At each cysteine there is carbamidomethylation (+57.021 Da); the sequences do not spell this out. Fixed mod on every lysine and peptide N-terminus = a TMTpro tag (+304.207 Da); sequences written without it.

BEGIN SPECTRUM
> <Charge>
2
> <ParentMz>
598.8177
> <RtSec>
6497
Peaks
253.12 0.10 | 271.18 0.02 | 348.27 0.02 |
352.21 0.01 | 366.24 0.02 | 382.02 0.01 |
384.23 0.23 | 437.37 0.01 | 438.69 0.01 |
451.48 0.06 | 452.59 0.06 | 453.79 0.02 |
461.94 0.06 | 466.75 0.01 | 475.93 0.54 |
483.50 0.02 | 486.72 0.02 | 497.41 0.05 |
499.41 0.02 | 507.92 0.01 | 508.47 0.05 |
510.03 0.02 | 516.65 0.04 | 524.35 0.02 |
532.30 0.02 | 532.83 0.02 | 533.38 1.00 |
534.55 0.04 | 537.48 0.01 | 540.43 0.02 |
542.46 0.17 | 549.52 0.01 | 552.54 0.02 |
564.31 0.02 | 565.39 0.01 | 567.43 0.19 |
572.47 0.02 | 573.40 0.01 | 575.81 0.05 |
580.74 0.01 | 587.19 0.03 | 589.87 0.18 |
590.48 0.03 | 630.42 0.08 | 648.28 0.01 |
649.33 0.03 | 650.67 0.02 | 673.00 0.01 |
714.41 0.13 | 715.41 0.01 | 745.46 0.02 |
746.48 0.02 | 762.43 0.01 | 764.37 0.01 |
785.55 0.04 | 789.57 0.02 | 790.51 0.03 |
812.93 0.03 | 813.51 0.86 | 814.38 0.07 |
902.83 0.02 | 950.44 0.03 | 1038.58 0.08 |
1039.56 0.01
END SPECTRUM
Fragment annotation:
366.24  y3-H2O
384.23  y3
475.93  b5^2+
533.38  b6^2+
567.43  b2
589.87  precursor-H2O^2+
630.42  y5
714.41  b3
715.41  b3 M+1
785.55  a4
813.51  b4
814.38  b4 M+1
950.44  b5
Possible identities:
- FDFVHDL, 0.99
Modified residues: only the fixed ones
Formula: C51[13C]7H82N10[15N]2O15
Matched intensity: 70%
Backbone bonds with an ion: 5 of 6
Peptide ends: one end was not made by the enzyme

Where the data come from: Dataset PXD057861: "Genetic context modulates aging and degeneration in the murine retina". The sample analysed here came from Mus musculus. Sample conditions: material: retina; mixed conditions: nine mouse strains at 4, 12 and 18 months, both sexes, plus pooled carrier channel. Enzyme used for proteolysis: trypsin. The measurements used Orbitrap Eclipse as the mass spectrometer and CID for fragmentation. The fragment scans are low resolution (about ±0.5 m/z).